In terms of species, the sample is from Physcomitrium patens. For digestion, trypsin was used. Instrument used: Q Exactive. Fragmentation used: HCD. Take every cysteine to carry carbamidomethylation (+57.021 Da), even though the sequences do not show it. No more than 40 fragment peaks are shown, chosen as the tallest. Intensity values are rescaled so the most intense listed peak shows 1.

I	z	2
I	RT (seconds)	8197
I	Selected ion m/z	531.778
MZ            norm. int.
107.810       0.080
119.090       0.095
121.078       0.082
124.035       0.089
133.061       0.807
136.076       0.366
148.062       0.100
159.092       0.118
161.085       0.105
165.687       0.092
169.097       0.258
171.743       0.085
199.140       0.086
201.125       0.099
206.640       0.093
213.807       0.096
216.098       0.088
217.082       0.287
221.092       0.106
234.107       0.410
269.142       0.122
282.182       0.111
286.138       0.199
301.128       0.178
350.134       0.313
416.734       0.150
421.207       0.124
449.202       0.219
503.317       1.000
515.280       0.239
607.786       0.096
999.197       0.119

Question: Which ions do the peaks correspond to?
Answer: 133.061 (y1 +N), 234.107 (y2 +T), 515.280 (y5 +PAL), 221.092 (b2 +YG), 350.134 (b3 +E), 449.202 (b4 +V), 216.098 (y2-H2O), 217.082 (y2-NH3), 421.207 (a4), 169.097 (internal-PA), 282.182 (internal-PAL), 286.138 (internal-GEV), 136.076 (immonium Y)

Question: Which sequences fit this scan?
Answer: YGEVVPALTN
Confidence: 99%

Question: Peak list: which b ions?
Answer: b2, b3 and b4.

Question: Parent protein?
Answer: 5-methyltetrahydropteroyltriglutamate--homocysteine S-methyltransferase (LOC112274142, A9RT52), residues 739 to 748; it is shared, with other genes numbering 2.

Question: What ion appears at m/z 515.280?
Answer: The annotation at m/z 515.280 is y5, which stands for the last 5 residues (PALTN), charge 1+.